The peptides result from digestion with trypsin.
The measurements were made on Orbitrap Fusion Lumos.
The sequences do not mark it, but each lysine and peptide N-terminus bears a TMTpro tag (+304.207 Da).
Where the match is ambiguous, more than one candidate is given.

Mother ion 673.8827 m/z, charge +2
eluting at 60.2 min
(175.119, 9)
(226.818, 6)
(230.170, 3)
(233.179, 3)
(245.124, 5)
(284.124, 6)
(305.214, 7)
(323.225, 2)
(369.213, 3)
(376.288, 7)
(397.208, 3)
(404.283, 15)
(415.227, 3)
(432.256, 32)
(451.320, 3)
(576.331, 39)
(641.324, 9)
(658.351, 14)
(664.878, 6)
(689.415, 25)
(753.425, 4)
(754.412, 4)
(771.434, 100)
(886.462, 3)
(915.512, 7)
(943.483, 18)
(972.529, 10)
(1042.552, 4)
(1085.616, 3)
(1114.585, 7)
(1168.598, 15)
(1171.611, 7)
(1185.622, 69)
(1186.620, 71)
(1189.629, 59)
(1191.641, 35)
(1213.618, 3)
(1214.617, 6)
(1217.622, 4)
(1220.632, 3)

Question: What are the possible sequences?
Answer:
* VGDLPEGLSR (prob. 99%)

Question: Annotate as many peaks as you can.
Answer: y1 at 175.119, y2-NH3 at 245.124, PEG internal at 284.124, cleaved tag at 305.214, a1 at 376.288, LPEG internal at 397.208, b1 at 404.283, y4-NH3 at 415.227, y4 at 432.256, b3 at 576.331, y6-NH3 at 641.324, y6 at 658.351, precursor-H2O^2 at 664.878, b4 at 689.415, y7-H2O at 753.425, y7-NH3 at 754.412, y7 at 771.434, y8 at 886.462, b6 at 915.512, y9 at 943.483, b7 at 972.529, b8 at 1085.616

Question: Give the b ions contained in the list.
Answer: b1, b3, b4, b6, b7 and b8.

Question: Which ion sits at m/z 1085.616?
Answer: The peak at m/z 1085.616 is b8: the first 8 residues (VGDLPEGL), charge 1+.

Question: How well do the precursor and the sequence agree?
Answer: Calculated m/z 673.8836 implies an error of -1.3 ppm.